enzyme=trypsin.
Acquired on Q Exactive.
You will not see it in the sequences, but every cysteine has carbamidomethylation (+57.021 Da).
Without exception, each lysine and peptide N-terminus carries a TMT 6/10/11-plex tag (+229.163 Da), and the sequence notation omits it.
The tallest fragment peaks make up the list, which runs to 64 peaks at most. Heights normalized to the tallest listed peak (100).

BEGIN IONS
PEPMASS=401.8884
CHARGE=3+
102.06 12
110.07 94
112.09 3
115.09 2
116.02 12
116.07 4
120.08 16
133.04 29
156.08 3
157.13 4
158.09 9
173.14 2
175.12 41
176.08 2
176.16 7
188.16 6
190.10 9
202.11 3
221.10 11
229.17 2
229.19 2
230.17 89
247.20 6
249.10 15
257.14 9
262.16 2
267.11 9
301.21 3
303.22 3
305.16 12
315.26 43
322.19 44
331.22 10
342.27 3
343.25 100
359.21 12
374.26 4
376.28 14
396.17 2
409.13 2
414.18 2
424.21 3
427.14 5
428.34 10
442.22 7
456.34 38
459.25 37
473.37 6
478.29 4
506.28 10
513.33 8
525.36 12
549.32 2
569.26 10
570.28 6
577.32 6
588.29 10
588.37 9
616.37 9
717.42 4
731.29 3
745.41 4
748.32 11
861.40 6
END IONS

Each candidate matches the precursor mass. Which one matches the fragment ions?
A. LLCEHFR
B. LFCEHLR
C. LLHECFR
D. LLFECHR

Result: A, LLCEHFR.

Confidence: 99%
Ion assignments: b1 343.25, immonium H 110.07, tag ion 230.17, y2 322.19, a1 315.26, y1 175.12, b2 456.34, y3 459.25, immonium C(cam) 133.04, immonium F 120.08, int EH-H2O 249.10, immonium E 102.06, y2-NH3 305.16, y5 748.32, a2 428.34, y4 588.29, b3 616.37, int EH 267.11, y1-NH3 158.09, a3 588.37, y3-NH3 442.22, y4-H2O 570.28, y6 861.40, int CEH 427.14, a4 717.42, b4 745.41, immonium R-NH3 112.09, y5-NH3 731.29, int CEH-H2O 409.13, int EHF 414.18, int EHF-H2O 396.17